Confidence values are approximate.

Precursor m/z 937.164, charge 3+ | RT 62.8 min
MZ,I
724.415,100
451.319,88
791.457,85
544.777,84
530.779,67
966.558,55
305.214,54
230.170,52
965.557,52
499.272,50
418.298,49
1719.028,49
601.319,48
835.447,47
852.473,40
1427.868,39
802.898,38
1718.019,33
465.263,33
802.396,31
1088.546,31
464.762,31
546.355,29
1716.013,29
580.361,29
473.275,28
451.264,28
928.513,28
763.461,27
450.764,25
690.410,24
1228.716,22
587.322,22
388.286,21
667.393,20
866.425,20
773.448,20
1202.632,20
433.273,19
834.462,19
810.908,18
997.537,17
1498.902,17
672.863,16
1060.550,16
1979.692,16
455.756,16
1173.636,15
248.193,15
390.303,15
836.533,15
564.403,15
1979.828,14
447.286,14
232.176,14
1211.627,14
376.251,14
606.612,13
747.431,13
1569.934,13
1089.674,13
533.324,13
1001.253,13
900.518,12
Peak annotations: 451.319 = y1 +K[TMTpro], 580.361 = y2 +E, 667.393 = y3 +S, 724.415 = y4 +G, 852.473 = y5 +Q, 965.557 = y6 +L, 418.298 = b1 +[TMTpro]-L, 546.355 = b2 +Q, 690.410 = b4 +SG, 791.457 = b5 +T, 928.513 = b6 +H, 464.762 = b6 2+, 1088.546 = b7 +C[Carbamidomethyl], 544.777 = b7 2+, 601.319 = b8 2+ +L, 802.396 = b11 2+ +WTD, 866.425 = b12 2+ +Q, 834.462 = y5-H2O, 835.447 = y5-NH3, 773.448 = b5-H2O, 455.756 = b6-H2O 2+, 390.303 = a1, 763.461 = a5, 900.518 = a6, 1060.550 = a7, 305.214 = cleaved tag, 465.263 = b6 2+ 13C, 802.898 = b11 2+ 13C, 966.558 = y6 13C
Assignment: [TMTpro]-LQSGTHC[Carbamidomethyl]LWTDQLLQGSEK[TMTpro]
Estimated probability: 99%
Competing matches: none
Chemical formula: C110[13C]14H199N29[15N]4O38S | Theoretical neutral mass: 2808.4726 Da | Intensity explained: 59% | Protein: Metalloproteinase inhibitor 1 (TIMP1, P01033) | Protein positions: 162-180 | Order taken from the database: S3-G4, W9-D11

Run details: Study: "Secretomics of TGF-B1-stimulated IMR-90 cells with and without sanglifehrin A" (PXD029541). The sample analysed here came from Homo sapiens. Recorded for this sample: strain: IMR-90; material: lung fibroblast culture supernatant (secretome); method: TMT multiplexed, Orbitrap Fusion Lumos; extract: tryptic peptides. Digestion was done with trypsin.